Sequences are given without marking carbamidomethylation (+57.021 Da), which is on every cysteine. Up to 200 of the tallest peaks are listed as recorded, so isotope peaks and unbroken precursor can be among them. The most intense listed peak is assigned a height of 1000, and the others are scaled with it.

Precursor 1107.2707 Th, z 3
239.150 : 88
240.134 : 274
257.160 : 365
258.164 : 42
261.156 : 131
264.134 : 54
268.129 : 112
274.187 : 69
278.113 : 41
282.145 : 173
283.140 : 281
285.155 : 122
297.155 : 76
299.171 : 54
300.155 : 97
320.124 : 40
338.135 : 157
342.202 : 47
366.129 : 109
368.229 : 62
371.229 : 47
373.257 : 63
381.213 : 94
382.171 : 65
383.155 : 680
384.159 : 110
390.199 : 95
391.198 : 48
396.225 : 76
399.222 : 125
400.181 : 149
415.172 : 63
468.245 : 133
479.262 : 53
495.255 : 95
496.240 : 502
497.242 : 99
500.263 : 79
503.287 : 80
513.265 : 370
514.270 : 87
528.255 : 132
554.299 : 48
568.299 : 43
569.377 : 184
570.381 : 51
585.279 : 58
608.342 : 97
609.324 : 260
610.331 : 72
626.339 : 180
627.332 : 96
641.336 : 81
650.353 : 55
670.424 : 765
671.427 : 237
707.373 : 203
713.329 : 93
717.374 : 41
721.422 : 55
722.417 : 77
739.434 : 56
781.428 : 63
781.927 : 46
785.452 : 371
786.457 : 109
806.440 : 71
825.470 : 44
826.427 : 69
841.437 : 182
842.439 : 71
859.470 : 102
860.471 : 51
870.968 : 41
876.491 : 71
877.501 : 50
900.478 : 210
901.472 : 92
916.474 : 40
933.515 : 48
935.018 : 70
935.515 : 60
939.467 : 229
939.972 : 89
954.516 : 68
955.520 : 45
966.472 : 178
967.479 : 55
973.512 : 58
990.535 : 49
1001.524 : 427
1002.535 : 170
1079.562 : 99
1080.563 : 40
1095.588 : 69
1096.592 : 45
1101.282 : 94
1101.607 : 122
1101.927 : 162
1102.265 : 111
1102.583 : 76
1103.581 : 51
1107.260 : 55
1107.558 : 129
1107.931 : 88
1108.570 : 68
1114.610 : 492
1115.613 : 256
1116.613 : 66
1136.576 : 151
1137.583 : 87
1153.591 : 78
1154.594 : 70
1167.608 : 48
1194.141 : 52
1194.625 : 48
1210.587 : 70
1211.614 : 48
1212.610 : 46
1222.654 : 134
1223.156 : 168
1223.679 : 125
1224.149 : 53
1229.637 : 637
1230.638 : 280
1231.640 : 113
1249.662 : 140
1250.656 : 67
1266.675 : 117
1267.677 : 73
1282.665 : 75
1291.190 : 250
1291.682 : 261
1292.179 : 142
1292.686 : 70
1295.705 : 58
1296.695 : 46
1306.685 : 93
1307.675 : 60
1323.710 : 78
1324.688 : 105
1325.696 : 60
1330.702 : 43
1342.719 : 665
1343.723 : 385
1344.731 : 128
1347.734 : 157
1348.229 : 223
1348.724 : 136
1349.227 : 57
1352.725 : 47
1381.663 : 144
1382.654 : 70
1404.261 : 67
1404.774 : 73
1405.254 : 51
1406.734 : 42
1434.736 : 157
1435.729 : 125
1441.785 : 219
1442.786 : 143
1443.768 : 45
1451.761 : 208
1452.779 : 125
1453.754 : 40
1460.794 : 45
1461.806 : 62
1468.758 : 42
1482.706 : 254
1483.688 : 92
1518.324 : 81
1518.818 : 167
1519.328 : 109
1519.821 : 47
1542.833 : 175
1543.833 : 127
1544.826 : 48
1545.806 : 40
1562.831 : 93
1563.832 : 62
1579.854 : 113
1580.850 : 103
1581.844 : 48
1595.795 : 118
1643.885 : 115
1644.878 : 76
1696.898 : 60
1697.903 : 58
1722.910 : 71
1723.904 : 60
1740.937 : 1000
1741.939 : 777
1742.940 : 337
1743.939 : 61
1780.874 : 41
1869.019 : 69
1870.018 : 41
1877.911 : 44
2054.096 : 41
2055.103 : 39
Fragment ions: none made
Best match: no peptide assigned

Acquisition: The sample is from Escherichia coli. Digested with trypsin. How were the spectra acquired? On Q Exactive, using HCD.